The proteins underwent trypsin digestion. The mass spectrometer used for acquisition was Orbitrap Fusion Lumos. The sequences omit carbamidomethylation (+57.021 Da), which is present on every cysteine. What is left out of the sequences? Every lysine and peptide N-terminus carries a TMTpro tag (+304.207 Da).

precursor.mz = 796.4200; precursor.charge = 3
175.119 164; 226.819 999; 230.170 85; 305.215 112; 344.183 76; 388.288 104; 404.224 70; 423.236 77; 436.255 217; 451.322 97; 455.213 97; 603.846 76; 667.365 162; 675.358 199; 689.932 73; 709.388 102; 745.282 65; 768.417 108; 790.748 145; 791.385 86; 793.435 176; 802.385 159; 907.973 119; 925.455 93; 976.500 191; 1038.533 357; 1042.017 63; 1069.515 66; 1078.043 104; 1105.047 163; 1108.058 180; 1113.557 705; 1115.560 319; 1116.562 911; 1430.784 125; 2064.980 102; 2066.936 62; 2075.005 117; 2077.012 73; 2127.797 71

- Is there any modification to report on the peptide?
  No, none to report.

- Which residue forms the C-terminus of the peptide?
  Arginine (R).

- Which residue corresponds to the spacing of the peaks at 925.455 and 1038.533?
  The match is leucine or isoleucine (L/I): gap 113.078, residue mass 113.084.

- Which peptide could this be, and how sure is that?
  MHNDKDLSTWQTFR 99%

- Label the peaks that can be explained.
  [(175.119, "y1"), (305.215, "cleaved tag"), (344.183, "b3^2"), (423.236, "y3"), (436.255, "b1"), (675.358, "b6^2"), (790.748, "p-17^3"), (793.435, "y10^2"), (802.385, "b4"), (907.973, "y12^2"), (925.455, "y7"), (976.500, "y13^2"), (1038.533, "y8")]

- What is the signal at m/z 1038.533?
  The peak at m/z 1038.533 is y8: the last 8 residues (LSTWQTFR), charge 1+.

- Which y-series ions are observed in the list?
  y1, y3, y7, y8, y10, y12 and y13.